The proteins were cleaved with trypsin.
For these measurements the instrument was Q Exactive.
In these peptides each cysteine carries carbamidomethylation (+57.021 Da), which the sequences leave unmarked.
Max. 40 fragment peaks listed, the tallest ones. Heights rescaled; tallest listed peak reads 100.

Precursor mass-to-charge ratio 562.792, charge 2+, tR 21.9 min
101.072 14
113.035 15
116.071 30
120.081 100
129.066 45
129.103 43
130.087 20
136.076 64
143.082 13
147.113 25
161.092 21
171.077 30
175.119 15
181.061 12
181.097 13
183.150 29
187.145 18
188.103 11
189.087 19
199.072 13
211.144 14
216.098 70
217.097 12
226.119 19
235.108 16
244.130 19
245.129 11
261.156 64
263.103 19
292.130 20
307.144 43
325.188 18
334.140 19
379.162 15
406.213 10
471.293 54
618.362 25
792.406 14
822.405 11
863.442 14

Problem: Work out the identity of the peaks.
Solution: 101.072 (immonium Q), 120.081 (immonium F), 129.103 (y1-18), 130.087 (y1-17), 136.076 (immonium Y), 147.113 (y1), 183.150 (int(PI-28)), 188.103 (a2), 199.072 (b2-17), 211.144 (int(PI)), 216.098 (b2), 244.130 (y2-17), 245.129 (int(FP)), 261.156 (y2), 292.130 (int(YQ)), 325.188 (int(PIN)), 379.162 (b3), 471.293 (y4), 618.362 (y5)

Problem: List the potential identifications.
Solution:
- TNYQFPINK - confident, 99%